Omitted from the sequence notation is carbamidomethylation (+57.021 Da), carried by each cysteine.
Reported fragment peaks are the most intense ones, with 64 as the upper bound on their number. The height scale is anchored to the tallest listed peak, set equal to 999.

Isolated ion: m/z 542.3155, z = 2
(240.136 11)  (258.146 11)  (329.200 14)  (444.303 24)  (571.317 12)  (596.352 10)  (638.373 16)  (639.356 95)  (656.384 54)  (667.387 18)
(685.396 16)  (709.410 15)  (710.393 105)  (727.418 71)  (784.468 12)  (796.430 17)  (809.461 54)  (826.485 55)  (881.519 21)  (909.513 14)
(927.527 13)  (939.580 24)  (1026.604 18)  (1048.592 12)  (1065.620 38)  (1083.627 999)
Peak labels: {"b3-18": 240.136, "b3": 258.146, "y3": 444.303, "y5-18": 638.373, "y5-17": 639.356, "y5": 656.384, "y6-18": 709.410, "y6-17": 710.393, "y6": 727.418, "b8": 796.430, "y7-17": 809.461, "y7": 826.485, "a9": 881.519, "b9": 909.513, "y8": 939.580, "y9": 1026.604, "prec": 1083.627}
Assignment: GSLVAPDRLR
Est. probability: 0.99
Molecular formula: C46H82N16O14 | Intensity explained: 92% | Backbone bonds with an ion: 8 of 9 | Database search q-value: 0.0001 | Protein's organism: Mus musculus | Order not shown by the fragments: P6-D7

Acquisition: The sample originates from Mus musculus. Camk2a+ excitatory neurons in mice were labelled in vivo with a cell-type-specific BONCAT tool (mutant PheRS expressed under Camk2a-Cre), brain regions were dissected, and labelled nascent proteins were enriched and analysed by LC-MS. These runs compare cortex from a BONCAT transgenic mouse with a wild-type background control to identify labelled neuronal proteins. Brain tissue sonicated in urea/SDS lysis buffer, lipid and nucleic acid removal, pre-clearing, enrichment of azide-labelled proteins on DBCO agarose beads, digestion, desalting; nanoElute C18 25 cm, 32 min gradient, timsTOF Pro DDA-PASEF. Proteins were proteolysed with trypsin. Spectrometer: timsTOF Pro.